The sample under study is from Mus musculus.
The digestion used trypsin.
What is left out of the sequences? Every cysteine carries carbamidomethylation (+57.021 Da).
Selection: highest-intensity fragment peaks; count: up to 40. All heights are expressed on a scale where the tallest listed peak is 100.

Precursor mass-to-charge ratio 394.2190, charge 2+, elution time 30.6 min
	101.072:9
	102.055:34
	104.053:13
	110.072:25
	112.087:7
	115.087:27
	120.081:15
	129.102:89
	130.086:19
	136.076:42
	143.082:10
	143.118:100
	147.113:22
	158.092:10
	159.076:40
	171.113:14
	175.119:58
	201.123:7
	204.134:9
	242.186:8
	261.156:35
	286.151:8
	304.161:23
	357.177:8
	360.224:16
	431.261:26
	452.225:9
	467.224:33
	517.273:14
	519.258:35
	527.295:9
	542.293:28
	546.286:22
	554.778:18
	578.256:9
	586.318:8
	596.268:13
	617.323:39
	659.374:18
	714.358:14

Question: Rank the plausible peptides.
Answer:
1. QLDAVNK (confidence 0.99)

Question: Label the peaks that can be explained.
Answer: 129.102 (y1-H2O) | 261.156 (y2) | 431.261 (y4) | 546.286 (y5) | 147.113 (y1) | 130.086 (y1-NH3) | 659.374 (y6) | 360.224 (y3) | 101.072 (a1) | 357.177 (b3)

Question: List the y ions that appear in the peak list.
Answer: y1, y2, y3, y4, y5 and y6.

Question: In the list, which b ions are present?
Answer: b3.